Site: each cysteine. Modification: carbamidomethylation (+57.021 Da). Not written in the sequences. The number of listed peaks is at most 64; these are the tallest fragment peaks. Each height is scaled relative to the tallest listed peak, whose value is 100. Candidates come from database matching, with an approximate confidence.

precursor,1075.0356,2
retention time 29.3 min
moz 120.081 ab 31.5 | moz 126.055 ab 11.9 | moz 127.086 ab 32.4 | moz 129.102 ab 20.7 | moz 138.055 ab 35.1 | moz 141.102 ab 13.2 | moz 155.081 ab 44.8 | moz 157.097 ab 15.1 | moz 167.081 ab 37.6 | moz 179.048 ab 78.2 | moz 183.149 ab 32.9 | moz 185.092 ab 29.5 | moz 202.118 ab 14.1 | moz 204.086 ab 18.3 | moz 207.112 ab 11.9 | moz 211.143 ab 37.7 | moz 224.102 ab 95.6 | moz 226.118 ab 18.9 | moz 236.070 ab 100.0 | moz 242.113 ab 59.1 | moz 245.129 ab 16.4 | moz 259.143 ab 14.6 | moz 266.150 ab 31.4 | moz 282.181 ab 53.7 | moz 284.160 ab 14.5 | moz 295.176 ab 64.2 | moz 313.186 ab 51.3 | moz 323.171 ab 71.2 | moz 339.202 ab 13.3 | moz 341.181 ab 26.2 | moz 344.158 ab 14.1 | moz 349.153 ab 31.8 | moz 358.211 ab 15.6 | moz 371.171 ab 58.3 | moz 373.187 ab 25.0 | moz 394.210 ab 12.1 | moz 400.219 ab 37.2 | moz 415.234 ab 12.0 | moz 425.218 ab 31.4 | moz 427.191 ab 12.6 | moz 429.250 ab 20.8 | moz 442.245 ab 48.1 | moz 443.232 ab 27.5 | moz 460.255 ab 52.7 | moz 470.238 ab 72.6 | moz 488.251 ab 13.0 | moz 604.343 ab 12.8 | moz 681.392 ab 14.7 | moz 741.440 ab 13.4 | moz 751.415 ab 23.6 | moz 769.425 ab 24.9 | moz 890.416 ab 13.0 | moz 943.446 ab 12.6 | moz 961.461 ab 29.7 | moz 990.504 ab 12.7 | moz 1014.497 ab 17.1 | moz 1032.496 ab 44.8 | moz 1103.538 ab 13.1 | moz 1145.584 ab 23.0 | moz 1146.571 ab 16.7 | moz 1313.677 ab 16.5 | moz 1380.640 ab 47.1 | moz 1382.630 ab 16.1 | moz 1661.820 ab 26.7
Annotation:
Imm-F	120.081
a2	127.086
b2	155.081
y1	179.048
b3-H2O	224.102
y2	236.070
b3	242.113
internal PSV-H2O	266.150
internal PLA	282.181
internal PSV	284.160
a4	313.186
b4-H2O	323.171
b4	341.181
y3	349.153
internal FPL	358.211
internal PSSK	400.219
internal FPLA	429.250
a5	460.255
b5-H2O	470.238
b5	488.251
b8-H2O	751.415
b8	769.425
y15	1380.640
y18	1661.820
Call: GPSVFPLAPSSKSTSGGTAALGC
Assignment confidence: 90%
Mods: only the fixed ones
Mass error: +2.1 ppm
Share of listed intensity explained: 54%
Observed mass: 2148.057 Da

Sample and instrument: Species: Homo sapiens. The sample: strain: EBV-transformed B-lymphoblastoid cell line; material: cells; medium: RPMI with 10% fetal calf serum; extract: HLA-DQ bound peptides, anti-DQ affinity purification and acid elution; method: nano-LC C18, Q Exactive data-dependent acquisition, positive mode. The data were collected using HCD fragmentation.